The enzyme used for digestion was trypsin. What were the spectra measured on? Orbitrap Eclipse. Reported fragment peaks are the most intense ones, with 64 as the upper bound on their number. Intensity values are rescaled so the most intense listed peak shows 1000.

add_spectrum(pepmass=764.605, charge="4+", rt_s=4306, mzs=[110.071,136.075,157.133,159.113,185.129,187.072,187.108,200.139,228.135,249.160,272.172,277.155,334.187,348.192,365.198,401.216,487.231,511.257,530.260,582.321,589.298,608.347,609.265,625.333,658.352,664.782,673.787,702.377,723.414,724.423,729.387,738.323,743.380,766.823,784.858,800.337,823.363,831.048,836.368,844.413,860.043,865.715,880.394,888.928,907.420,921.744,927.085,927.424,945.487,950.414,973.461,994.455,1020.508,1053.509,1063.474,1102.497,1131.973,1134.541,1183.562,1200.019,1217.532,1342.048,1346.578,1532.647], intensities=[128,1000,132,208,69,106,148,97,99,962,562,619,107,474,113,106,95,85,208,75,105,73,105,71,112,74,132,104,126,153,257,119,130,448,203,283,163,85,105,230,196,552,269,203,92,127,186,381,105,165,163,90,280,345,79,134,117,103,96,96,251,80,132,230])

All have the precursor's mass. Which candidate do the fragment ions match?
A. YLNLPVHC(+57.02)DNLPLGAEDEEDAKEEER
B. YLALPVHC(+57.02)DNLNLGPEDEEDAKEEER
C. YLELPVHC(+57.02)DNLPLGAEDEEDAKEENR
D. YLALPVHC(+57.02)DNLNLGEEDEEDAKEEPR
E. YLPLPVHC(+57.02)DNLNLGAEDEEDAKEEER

D.

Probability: 99%
Fragment matches: 110.071 H immonium, 136.075 Y immonium, 157.133 internal-LA-28, 185.129 internal-LA, 187.072 internal-GE, 200.139 internal-AK, 228.135 internal-NL, 249.160 a2, 272.172 y2, 277.155 b2, 334.187 internal-PVH, 348.192 b3, 365.198 y6(2+), 401.216 y3, 487.231 y8(2+), 530.260 y4, 609.265 y10(2+), 658.352 y5, 664.782 y11-18(2+), 673.787 y11(2+), 729.387 y6, 738.323 y12(2+), 766.823 y13(2+), 800.337 y20(3+), 823.363 y14(2+), 844.413 y7, 865.715 y22(3+), 880.394 y15(2+), 927.085 y24(3+), 927.424 y24(3+) 13C, 973.461 y8, 1102.497 y9, 1183.562 b10, 1200.019 y20(2+), 1217.532 y10, 1346.578 y11, 1532.647 y13